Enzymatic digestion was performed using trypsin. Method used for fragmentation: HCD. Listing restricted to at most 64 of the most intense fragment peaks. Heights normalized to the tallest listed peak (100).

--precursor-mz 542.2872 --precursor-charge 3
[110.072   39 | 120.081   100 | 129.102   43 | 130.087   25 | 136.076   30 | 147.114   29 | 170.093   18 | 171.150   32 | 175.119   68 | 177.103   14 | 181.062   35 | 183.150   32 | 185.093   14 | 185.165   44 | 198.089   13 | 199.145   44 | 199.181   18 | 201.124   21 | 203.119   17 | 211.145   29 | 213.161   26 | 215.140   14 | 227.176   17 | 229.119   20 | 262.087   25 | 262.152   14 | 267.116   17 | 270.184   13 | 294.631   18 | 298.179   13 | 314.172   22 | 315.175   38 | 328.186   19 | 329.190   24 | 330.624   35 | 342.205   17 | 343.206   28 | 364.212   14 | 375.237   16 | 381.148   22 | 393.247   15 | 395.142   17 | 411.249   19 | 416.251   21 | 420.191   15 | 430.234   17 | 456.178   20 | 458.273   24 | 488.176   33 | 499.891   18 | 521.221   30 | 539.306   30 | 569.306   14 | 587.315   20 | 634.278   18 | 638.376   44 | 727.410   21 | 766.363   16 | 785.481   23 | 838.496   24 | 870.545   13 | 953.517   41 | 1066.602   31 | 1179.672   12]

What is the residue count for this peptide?
It contains 14 residues.

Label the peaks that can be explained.
110.07  imm H
175.12  y(1)
198.09  b(2)-CH4SO
262.09  b(2)
298.18  int SPL
342.21  int LLD
411.25  y(3)
539.31  y(4)
638.38  y(5)
838.50  y(7)
953.52  y(8)
1066.60  y(9)
1179.67  y(10)

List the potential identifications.
NM[Oxidation]SPLLDSIVQHVR
Estimated probability: 0.99
Could also be: none

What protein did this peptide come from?
Tr-type G domain-containing protein (A0A3B6FQS1), residues 244 to 257 (shared; other genes: 2).

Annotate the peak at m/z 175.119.
m/z 175.119 is assigned as y(1), that is, the last residue (R), charge 1+.

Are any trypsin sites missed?
There are none.

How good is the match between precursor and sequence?
Using the theoretical m/z of 542.2874, one obtains an error of -0.3 ppm.